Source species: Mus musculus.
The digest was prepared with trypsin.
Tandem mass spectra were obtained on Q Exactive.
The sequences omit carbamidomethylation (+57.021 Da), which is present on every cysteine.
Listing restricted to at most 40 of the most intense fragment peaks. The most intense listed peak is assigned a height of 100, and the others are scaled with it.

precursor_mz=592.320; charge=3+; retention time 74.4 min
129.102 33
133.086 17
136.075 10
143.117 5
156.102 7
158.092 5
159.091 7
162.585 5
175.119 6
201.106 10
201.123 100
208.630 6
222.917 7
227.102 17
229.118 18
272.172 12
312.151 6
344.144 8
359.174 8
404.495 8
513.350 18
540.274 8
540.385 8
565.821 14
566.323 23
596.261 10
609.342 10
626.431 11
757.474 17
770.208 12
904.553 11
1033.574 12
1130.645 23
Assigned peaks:
175.119	y1 +R
272.172	y2 +P
513.350	y4 +KI
626.431	y5 +I
757.474	y6 +M
904.553	y7 +F
1033.574	y8 +E
1130.645	y9 +P
565.821	y9(2+)
609.342	y10(2+) +S
229.118	b2 +DI
344.144	b3 +D
158.092	y1-NH3
540.274	b5-H2O
201.123	a2
227.102	int(PE)
Candidate sequences:
- DIDITSPEFMIKIPR (99%)
Modified residues: none | Elemental formula: C80H131N19O24S | Theoretical neutral mass: 1773.9335 Da | Matched intensity: 61% | Bond coverage: 11 of 14 | Precursor neutral mass: 1773.938 Da | Residues the ladder does not order: D1-I2, I4-T5, K12-I13